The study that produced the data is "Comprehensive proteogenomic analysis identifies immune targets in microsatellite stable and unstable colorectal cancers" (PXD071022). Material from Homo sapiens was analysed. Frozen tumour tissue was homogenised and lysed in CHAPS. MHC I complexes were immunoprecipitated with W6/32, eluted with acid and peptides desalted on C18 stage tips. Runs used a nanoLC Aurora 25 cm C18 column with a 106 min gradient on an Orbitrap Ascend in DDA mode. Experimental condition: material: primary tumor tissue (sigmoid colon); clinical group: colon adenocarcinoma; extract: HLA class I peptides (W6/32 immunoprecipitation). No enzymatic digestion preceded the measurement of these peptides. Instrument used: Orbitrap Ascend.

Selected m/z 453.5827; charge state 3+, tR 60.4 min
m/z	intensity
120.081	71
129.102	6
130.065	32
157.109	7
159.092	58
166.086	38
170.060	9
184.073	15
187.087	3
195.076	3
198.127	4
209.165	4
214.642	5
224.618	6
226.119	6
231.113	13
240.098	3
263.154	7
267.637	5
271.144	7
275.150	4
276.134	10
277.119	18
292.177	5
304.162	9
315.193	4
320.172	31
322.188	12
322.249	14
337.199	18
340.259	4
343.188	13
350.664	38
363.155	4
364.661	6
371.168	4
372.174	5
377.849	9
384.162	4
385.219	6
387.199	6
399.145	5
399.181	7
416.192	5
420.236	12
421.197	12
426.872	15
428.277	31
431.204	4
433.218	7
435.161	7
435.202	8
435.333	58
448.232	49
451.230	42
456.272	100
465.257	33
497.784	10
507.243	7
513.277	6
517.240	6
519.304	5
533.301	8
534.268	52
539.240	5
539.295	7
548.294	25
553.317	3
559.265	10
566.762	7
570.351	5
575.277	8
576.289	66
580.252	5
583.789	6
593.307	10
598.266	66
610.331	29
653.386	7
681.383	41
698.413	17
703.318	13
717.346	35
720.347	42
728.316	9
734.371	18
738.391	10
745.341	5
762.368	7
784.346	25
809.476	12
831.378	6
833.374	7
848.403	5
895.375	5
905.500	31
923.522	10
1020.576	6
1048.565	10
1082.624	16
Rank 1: RWLPQKNAAQF (almost certain)
Modified residues: none | Chemical formula: C63H95N19O15 | Error: +0.6 ppm | Intensity explained: 31% | Cleavages seen: 8 of 10 | Organism: Homo sapiens | Stretches of unproven order: R1-W2, P4-Q5
Interpreted peaks:
m/z 120.081: Imm-F
m/z 159.092: Imm-W
m/z 166.086: y1
m/z 276.134: y2-H2O
m/z 277.119: y2-NH3
m/z 315.193: a2
m/z 343.188: b2
m/z 385.219: internal KNAA
m/z 428.277: a3
m/z 456.272: b3
m/z 497.784: b8++
m/z 533.301: b9++
m/z 539.295: internal PQKNA
m/z 593.307: y10-NH3++
m/z 610.331: internal PQKNAA
m/z 653.386: a5
m/z 681.383: b5
m/z 809.476: b6
m/z 923.522: b7
m/z 1048.565: b9-NH3
Likely interfering peptide: RYQQWM[Oxidation]ERF, charge 3, m/z 453.88; its peaks: b2 320.172, y2 322.188, b3 448.232, y3 451.230, b4 576.289, y4 598.266, b5 762.368, y5 784.346